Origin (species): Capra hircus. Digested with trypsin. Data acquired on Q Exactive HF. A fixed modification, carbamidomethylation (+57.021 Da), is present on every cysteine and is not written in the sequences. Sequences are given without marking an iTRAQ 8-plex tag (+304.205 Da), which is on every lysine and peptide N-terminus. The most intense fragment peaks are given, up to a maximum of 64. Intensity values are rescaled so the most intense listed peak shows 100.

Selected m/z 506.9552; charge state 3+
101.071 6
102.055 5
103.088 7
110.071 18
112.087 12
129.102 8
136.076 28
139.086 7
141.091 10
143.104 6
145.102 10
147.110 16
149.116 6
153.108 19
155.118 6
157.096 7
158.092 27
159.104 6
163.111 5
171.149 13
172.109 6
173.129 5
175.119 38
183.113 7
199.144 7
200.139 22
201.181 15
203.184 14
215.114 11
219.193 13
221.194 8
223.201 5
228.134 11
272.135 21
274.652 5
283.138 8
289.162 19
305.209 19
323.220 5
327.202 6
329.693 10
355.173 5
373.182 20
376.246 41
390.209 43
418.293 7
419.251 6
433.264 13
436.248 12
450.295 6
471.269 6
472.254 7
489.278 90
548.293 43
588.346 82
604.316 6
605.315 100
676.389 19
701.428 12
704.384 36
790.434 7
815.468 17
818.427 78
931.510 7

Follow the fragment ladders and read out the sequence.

Precursor record: m/z 506.9552 | charge 3+ | neutral mass 1517.844 Da.

y-ion series, C-terminus onward, starting at 19.018 (water plus a proton):
y1 175.119: +156.101 = R
y? 289.162: +114.043 = a mass that would fit N, or G + G
y? 390.209: +101.047 = T
y? 489.278: +99.069 = V
y? 588.346: +99.068 = V
y? 701.428: +113.082 = L/I
y? 815.468: +114.040 = N
From the last y ion to the intact peptide (MH+): 703.38 = an unassigned stretch

Start at 1.007 (a proton) and follow the b series from the N-terminus:
b1 376.246: +375.239 = A with the terminal +304.21
b2 433.264: +57.018 = G
b3 548.293: +115.029 = D
b4 605.315: +57.022 = G
b5 704.384: +99.069 = V
b6 818.427: +114.043 = N
b7 931.510: +113.083 = L/I

These singly charged ions give only part of the sequence: AGDGVNLVVT(114.043 Da)R. L stands for leucine or isoleucine, which have the same mass.

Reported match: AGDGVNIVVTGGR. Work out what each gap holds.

GG weighs 114.043, for the gap of 114.043.
The peptide's calculated mass is 1517.847 Da.

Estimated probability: 99%
Labelled peaks: 112.087 = Imm-R-NH3, 129.102 = int. GV-CO, 157.096 = int. GV, 158.092 = y1-NH3, 171.149 = int. VV-CO, 175.119 = y1, 199.144 = int. VV, 200.139 = int. NI-CO, 215.114 = y2-NH3, 228.134 = int. NI, 272.135 = y3-NH3, 289.162 = y3, 305.209 = cleaved tag, 327.202 = int. VNI, 373.182 = y4-NH3, 376.246 = b1, 390.209 = y4, 433.264 = b2, 471.269 = y5-H2O, 472.254 = y5-NH3, 489.278 = y5, 548.293 = b3, 588.346 = y6, 605.315 = b4, 676.389 = a5, 701.428 = y7, 704.384 = b5, 790.434 = a6, 815.468 = y8, 818.427 = b6, 931.510 = b7